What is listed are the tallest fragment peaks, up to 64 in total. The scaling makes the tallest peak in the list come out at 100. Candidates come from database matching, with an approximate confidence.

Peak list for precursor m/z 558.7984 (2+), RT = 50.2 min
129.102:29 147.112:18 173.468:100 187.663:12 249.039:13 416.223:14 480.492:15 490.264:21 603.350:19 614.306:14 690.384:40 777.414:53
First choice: EPLSSINTQK [0.99]
Mods: none
Calculated monoisotopic mass: 1115.5823 Da
Precursor error: -0.0 ppm
Share of listed intensity explained: 52%
Protein: Transcription initiation factor TFIID subunit 3 (TAF3, Q5VWG9)
Protein positions: 214-223
Precursor neutral mass: 1115.582 Da
Order not fixed by the main ion series: E1-L3, N7-Q9
Annotation: 129.102 y1-H2O, 147.112 y1, 490.264 y4, 603.350 y5, 690.384 y6, 777.414 y7

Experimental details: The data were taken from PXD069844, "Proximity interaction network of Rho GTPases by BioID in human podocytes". The specimen is from Homo sapiens. Recorded for this sample: material: immortalized podocytes, streptavidin pulldown. The proteins had been digested by trypsin. Acquisition instrument: Orbitrap Fusion.